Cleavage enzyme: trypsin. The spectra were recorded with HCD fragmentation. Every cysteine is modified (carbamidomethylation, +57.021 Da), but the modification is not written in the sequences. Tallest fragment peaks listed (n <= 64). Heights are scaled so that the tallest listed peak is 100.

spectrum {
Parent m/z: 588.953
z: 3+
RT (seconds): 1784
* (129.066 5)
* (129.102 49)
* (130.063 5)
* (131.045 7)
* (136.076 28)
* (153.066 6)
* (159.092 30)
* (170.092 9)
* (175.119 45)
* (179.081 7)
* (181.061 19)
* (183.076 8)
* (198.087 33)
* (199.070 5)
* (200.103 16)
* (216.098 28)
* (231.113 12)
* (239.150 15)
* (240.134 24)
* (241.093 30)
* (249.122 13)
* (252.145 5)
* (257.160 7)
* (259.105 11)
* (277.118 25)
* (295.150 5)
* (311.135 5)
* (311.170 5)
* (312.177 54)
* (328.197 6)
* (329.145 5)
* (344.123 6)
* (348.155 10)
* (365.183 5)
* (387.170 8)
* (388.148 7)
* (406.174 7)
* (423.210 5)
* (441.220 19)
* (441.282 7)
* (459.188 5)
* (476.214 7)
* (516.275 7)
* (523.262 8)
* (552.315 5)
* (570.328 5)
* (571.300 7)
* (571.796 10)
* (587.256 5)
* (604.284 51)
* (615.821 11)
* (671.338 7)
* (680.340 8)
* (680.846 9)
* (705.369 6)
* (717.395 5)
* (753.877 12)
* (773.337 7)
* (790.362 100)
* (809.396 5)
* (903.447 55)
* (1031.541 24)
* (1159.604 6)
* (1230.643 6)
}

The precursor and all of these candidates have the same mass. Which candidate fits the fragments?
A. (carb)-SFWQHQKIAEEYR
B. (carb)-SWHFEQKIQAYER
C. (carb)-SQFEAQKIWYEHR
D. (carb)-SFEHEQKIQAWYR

C, that is, (carb)-SQFEAQKIWYEHR.

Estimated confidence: 99%
Ions assigned:
  131.045 b1
  136.076 Imm-Y
  159.092 Imm-W
  175.119 y1
  200.103 int AQ
  241.093 b2-H2O
  249.122 int FE-CO
  257.160 int QK
  259.105 b2
  277.118 int FE
  295.150 y2-NH3
  311.135 int EAQ-H2O
  312.177 y2
  328.197 int AQK
  329.145 int EAQ
  348.155 int FEA
  387.170 y5-NH3++
  406.174 b3
  423.210 y3-H2O
  441.220 y3
  441.282 int AQKI
  476.214 int QFEA
  516.275 y7++
  571.300 y8-H2O++
  571.796 y8-NH3++
  587.256 y4-NH3
  604.284 y4
  615.821 y9++
  671.338 y10-H2O++
  680.340 y10++
  680.846 y10++ isotope
  753.877 y11++
  773.337 y5-NH3
  790.362 y5
  809.396 y12-NH3++
  903.447 y6
  1031.541 y7
  1159.604 y8
  1230.643 y9